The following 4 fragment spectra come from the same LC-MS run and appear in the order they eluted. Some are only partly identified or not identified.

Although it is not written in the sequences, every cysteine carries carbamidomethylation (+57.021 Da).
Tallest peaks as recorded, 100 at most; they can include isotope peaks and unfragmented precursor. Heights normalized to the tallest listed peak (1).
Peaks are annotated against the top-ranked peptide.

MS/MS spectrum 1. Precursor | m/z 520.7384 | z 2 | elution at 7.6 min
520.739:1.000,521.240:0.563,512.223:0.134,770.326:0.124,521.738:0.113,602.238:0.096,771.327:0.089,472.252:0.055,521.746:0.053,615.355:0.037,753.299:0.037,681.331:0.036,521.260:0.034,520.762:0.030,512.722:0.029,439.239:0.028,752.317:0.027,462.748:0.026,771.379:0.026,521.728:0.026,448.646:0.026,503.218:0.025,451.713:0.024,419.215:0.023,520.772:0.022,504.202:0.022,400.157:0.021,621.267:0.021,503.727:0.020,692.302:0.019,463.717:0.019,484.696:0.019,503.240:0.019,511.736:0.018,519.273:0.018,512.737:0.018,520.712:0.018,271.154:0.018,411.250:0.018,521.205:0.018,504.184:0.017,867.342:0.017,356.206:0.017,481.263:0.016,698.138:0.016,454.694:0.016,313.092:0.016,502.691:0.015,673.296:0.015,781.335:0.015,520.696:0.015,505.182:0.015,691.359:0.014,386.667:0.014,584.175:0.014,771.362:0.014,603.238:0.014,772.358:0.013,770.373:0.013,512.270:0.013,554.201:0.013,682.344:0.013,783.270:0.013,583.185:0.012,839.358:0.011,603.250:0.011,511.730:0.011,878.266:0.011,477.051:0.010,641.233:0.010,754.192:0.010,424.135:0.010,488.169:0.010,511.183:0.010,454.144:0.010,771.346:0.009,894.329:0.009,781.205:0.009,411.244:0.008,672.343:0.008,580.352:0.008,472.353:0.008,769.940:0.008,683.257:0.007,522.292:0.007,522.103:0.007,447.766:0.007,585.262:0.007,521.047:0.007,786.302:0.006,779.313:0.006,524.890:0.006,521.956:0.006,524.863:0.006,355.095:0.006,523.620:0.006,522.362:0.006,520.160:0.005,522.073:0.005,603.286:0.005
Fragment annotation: 271.15 -> b2 | 411.25 -> a4 | 439.24 -> b4 | 463.72 -> y7^2 | 511.73 -> precursor-18^2 | 512.22 -> precursor-17^2 | 512.72 -> precursor-17^2 M+1 | 520.74 -> precursor^2 | 602.24 -> y4 | 603.24 -> y4 M+1 | 752.32 -> y6-18 | 753.30 -> y6-17 | 770.33 -> y6 | 771.33 -> y6 M+1 | 779.31 -> b6
Leading candidate: NRPAPY[+79.9663]SR - 0.85 or NRPAPYS[+79.9663]R - 0.05
Same sequence; the site is what is uncertain.
Calculated monoisotopic mass: 1039.4600 Da; Precursor error: +2.1 ppm; Matched intensity: 46%

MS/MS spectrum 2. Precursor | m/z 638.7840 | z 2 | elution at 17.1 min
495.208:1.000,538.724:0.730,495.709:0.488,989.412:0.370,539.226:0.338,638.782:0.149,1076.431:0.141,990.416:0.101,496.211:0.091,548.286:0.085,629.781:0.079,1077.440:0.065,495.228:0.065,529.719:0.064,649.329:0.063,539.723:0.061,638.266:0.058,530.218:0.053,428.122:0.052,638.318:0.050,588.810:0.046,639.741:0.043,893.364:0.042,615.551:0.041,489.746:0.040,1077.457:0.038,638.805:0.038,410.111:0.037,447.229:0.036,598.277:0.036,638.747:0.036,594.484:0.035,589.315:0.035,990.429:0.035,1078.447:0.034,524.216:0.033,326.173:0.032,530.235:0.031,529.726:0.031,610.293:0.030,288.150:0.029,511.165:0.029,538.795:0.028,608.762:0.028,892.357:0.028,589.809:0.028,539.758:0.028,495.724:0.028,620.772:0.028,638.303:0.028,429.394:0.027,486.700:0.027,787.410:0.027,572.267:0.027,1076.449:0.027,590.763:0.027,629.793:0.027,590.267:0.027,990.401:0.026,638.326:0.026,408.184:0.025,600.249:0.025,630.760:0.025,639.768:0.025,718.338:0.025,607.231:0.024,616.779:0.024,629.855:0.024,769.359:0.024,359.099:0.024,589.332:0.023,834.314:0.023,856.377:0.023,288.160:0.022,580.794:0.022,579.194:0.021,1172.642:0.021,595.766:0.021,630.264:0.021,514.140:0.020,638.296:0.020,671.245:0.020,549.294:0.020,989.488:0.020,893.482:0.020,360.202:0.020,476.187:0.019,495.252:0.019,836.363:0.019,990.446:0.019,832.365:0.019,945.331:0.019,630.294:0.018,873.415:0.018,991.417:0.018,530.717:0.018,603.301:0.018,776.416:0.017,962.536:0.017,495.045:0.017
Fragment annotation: 288.16 -> b3 | 360.20 -> y3 | 410.11 -> internal SPY[+79.9663]-18 | 428.12 -> internal SPY[+79.9663] | 447.23 -> y4 | 486.70 -> y8-17^2 | 495.21 -> y8^2 | 495.71 -> y8^2 M+1 | 496.21 -> y8^2 M+2 | 529.72 -> y9-18^2 | 530.22 -> y9-18^2 M+1 | 530.72 -> y9-18^2 M+2 | 538.72 -> y9^2 | 539.23 -> y9^2 M+1 | 539.72 -> y9^2 M+2 | 548.29 -> y5 | 549.29 -> y5 M+1 | 629.78 -> precursor-18^2 | 630.26 -> precursor-17^2 | 630.76 -> precursor-17^2 M+1 | 638.78 -> precursor^2 | 649.33 -> y6 | 892.36 -> y7 | 989.41 -> y8 | 990.42 -> y8 M+1 | 991.42 -> y8 M+2 | 1076.45 -> y9
Leading candidate: SLSPY[+79.9663]TTSANR - 0.99
Calculated monoisotopic mass: 1275.5496 Da; Precursor error: +3.0 ppm; Matched intensity: 65%; Peptide ends: one end was not made by the enzyme

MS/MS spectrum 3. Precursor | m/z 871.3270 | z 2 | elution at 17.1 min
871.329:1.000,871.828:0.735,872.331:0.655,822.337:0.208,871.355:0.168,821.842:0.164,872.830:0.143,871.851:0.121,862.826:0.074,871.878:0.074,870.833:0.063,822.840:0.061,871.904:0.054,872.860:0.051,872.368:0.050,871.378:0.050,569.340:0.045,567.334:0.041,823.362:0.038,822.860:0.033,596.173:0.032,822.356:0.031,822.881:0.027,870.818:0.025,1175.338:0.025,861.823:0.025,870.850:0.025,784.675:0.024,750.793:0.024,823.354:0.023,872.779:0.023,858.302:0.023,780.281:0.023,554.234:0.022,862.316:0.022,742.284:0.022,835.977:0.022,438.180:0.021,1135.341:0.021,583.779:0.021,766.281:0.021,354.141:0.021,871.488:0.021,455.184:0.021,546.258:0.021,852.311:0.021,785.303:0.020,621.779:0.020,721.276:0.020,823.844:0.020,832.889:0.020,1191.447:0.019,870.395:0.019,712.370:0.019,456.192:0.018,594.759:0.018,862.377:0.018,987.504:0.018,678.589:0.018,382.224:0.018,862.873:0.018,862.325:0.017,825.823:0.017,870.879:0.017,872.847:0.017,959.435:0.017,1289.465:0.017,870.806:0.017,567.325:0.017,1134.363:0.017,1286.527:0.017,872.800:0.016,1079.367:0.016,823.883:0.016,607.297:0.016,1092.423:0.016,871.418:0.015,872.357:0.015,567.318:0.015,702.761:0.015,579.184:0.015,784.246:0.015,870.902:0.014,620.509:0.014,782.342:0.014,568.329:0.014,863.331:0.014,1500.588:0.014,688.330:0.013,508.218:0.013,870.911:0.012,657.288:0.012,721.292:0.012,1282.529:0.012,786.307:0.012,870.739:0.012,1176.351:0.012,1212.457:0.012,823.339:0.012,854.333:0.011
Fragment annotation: nothing assigned
Leading candidate: none found

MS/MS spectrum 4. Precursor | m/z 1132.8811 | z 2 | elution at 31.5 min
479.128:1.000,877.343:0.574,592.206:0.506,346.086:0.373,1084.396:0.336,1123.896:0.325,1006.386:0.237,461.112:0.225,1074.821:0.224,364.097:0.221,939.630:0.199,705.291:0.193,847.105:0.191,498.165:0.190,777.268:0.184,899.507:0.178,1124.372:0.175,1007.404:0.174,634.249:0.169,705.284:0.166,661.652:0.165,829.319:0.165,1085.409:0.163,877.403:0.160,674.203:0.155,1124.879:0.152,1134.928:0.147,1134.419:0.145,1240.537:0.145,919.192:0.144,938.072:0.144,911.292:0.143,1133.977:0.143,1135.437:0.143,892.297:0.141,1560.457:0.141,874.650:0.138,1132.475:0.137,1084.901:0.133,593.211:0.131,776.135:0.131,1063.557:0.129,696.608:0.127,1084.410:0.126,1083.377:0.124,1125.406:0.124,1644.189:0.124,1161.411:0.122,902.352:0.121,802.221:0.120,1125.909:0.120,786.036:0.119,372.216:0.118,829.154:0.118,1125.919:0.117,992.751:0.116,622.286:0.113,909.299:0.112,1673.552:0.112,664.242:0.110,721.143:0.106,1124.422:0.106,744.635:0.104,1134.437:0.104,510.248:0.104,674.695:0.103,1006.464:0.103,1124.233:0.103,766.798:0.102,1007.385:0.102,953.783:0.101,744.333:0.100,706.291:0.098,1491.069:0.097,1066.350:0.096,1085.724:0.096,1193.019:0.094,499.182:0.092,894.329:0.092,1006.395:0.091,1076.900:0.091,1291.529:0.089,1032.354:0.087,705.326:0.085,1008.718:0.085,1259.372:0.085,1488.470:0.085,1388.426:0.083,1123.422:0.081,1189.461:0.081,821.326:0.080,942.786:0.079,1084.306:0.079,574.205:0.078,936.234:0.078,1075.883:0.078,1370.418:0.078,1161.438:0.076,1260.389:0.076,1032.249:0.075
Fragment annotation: 346.09 -> y3-18 | 364.10 -> y3 | 461.11 -> y4-18 | 479.13 -> y4 | 574.21 -> y5-18 | 592.21 -> y5 | 593.21 -> y5 M+1 | 705.29 -> y6 | 706.29 -> y6 M+1 | 777.27 -> b8 | 877.34 -> y8 | 892.30 -> b9 | 1006.39 -> y9 | 1007.39 -> y9 M+1 | 1032.35 -> b11-98 | 1123.90 -> precursor-18^2 | 1124.37 -> precursor-17^2 | 1124.88 -> precursor-17^2 M+1 | 1161.41 -> b12-98 | 1259.37 -> b12 | 1370.42 -> b13-18 | 1388.43 -> b13 | 1488.47 -> y13 | 1560.46 -> b15 | 1673.55 -> b16
Leading candidate: MESEGGADDS[+79.9663]AEEGDLLDDDD - 0.90
Calculated monoisotopic mass: 2263.7472 Da; Precursor error: +0.2 ppm; Matched intensity: 37%; Peptide ends: one end was not made by the enzyme

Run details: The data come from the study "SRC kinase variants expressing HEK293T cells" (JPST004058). Source organism: Homo sapiens. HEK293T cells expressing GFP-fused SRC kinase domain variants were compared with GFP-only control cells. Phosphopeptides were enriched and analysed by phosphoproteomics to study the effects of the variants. Conditions of this sample: strain: HEK293T; material: cell lysate; extract: TiO2 phosphopeptide enrichment. Digestion enzyme: trypsin.